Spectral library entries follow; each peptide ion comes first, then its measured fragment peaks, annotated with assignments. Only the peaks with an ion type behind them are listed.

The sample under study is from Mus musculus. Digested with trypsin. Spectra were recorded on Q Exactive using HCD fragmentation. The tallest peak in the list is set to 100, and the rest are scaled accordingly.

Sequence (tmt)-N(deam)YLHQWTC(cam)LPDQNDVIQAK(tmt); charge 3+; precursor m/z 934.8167
pk 101.072 11 "imm(Q)"
pk 110.072 48 "imm(H)"
pk 159.092 10 "imm(W)"
pk 213.087 12 "PD internal"
pk 230.171 55 "tag ion"
pk 266.125 8 "HQ internal"
pk 341.146 12 "PDQ internal"
pk 345.197 100 "b1"
pk 376.276 59 "y1"
pk 379.706 23 "b4++"
pk 443.735 75 "b5++"
pk 447.314 57 "y2"
pk 508.261 36 "b2"
pk 536.775 14 "b6++"
pk 557.363 7 "y3-H2O"
pk 558.344 17 "y3-NH3"
pk 570.215 17 "PDQND internal"
pk 575.373 49 "y3"
pk 578.294 22 "b7-H2O++"
pk 578.795 24 "b7-H2O++ isotope"
pk 587.299 9 "b7++"
pk 593.350 14 "a3"
pk 621.345 56 "b3"
pk 667.315 8 "b8++"
pk 688.456 45 "y4"
pk 730.409 16 "a4"
pk 758.404 47 "b4"
pk 787.525 17 "y5"
pk 886.463 25 "b5"
pk 902.552 7 "y6"
pk 1356.734 12 "y10"
Match probability: 99%